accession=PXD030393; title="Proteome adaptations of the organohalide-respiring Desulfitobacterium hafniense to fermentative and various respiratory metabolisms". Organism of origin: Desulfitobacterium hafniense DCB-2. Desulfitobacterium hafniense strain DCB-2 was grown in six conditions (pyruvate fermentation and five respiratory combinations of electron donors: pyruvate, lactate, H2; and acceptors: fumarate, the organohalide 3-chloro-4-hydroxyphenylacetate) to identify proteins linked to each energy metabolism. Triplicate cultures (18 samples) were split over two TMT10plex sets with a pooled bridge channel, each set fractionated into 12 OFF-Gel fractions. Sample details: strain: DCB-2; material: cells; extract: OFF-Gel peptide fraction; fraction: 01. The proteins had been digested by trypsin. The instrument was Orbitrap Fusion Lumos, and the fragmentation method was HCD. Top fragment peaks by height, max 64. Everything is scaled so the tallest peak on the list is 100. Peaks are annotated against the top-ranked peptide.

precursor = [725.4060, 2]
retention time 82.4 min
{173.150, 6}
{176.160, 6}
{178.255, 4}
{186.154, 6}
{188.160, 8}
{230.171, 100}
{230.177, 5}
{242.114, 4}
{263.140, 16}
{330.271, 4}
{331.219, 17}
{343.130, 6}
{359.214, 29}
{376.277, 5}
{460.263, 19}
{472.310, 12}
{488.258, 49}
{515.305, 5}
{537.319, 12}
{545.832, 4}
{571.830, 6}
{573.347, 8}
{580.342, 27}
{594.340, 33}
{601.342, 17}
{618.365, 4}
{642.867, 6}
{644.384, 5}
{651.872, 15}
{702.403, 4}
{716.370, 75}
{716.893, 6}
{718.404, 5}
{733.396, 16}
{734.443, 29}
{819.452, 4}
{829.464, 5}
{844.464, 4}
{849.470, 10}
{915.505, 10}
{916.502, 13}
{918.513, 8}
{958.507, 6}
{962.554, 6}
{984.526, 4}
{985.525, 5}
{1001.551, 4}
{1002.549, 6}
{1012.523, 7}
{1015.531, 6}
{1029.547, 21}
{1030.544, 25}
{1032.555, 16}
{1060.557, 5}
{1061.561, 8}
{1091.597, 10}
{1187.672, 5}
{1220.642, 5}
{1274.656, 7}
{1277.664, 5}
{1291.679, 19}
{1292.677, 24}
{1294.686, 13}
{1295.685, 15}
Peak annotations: 230.171: intact tag | 716.370: b4 | 488.258: b2 | 594.340: b6^2 | 734.443: y4 | 359.214: b1 | 460.263: a2 | 331.219: a1 | 601.342: b3 | 263.140: y2 | 472.310: int(K[+229.1629]N) | 537.319: b5^2 | 849.470: y5 | 1091.597: y7 | 573.347: a3 | 642.867: b7^2 | 962.554: y6 | 716.893: precursor-17^2 | 1187.672: b6
Top candidate: [+229.1629]-EEIDK[+229.1629]NPF (0.99)
Modified residues: a TMT 6/10/11-plex tag on the N-terminus and a TMT 6/10/11-plex tag on K5; Calculated monoisotopic mass: 1448.7917 Da; Explained intensity: 54%; Cleavages seen: 7 of 7; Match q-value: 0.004; Source protein: Fatty acid biosynthesis transcriptional regulator (Dhaf_3822, B8FRS8); Precursor neutral mass: 1448.797 Da